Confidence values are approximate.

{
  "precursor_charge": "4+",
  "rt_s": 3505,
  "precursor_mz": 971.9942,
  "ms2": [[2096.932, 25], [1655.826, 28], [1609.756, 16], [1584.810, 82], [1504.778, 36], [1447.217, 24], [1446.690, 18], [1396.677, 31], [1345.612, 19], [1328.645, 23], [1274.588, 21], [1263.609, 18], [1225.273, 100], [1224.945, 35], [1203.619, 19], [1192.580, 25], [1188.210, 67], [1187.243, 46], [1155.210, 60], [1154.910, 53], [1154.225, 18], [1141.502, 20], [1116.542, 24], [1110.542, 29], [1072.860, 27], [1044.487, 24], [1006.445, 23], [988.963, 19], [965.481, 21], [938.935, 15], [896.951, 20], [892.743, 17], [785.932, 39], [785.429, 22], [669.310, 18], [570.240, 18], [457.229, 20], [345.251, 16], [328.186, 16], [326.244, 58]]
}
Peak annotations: 345.251: y3, 1584.810: y14, 1655.826: y15, 896.951: y16²⁺, 965.481: y17²⁺, 1192.580: y21²⁺, 1263.609: y23²⁺, 1396.677: y25²⁺, 1072.860: y29³⁺, 1154.225: y31³⁺, 1187.243: y32³⁺, 1224.945: y33³⁺, 326.244: b3, 1328.645: b24²⁺, 328.186: internal-IVD, 457.229: internal-IVDE, 1225.273: y33³⁺ isotope
Candidate peptides: {"IVIVDEPEVVHEAAPEEVHHAPEEVEEAEEVVVVK": 0.90}
Elemental formula: C172H270N42O60; Calculated mass: 3883.9367 Da; Mass error: +2.8 ppm; Share of listed intensity explained: 48%; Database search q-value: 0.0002; Measured neutral mass: 3883.948 Da; Stretches of unproven order: I1-V2, D5-E6, P7-V10, H11-E12, P15-V18, P22-E24, V25-V32, V33-K35

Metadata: Enzymatic digestion was performed using trypsin. Frag. method: HCD.